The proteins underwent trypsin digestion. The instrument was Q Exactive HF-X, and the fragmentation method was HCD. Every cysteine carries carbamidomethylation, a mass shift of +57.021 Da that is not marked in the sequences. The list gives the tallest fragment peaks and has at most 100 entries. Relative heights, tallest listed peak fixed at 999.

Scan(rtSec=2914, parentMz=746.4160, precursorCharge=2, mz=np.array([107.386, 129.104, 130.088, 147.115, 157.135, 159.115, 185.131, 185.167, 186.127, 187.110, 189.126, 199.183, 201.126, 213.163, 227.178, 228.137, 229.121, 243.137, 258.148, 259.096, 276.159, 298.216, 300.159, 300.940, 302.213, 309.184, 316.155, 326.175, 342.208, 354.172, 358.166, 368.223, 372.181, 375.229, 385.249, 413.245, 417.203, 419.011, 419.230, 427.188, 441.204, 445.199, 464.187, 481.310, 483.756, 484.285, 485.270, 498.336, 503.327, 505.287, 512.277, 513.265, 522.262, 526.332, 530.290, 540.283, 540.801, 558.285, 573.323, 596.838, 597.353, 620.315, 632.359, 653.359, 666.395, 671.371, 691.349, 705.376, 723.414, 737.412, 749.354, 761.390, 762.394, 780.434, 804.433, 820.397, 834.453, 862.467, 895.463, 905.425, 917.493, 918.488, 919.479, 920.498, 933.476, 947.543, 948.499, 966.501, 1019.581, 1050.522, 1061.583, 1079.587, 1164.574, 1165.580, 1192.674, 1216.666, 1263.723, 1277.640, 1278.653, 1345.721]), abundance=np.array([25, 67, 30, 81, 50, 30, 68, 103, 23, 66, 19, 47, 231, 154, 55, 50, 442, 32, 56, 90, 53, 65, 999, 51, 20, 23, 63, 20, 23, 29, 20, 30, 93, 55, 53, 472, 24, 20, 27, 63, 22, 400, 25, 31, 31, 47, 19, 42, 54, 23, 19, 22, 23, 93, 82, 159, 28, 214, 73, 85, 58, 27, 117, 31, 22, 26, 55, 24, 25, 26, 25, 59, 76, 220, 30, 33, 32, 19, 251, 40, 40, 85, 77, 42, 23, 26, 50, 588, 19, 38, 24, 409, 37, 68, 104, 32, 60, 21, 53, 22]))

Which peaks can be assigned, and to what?
129.104 y1-H2O
130.088 y1-NH3
147.115 y1
157.135 int(LA-CO)
185.131 int(LA)
199.183 int(LL-CO)
201.126 a2
227.178 int(LL)
229.121 b2
258.148 y2-H2O
276.159 y2
298.216 int(LAL)
300.159 b3
375.229 y3
385.249 a4
413.245 b4
483.756 y9(2+)
498.336 a5
503.327 y4
526.332 b5
596.838 y11(2+)
632.359 y12(2+)
666.395 y5
723.414 y6
737.412 precursor-H2O(2+)
780.434 y7
895.463 y8
948.499 y9-H2O
966.501 y9
1061.583 y10-H2O
1079.587 y10
1192.674 y11
1216.666 b12
1263.723 y12
1345.721 b13

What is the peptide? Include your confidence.
DLALLADGGYKVEK
Est. probability: 0.99

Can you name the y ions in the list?
y1, y2, y3, y4, y5, y6, y7, y8, y9, y10, y11 and y12.

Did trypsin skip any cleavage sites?
1 missed: after K11.

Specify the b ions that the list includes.
b2, b3, b4, b5, b12 and b13.

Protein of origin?
23S rRNA (Uracil(1939)-C(5))-methyltransferase RlmD (rlmD, A0AAW9JQC8, Carnobacterium maltaromaticum), residues 423 to 436.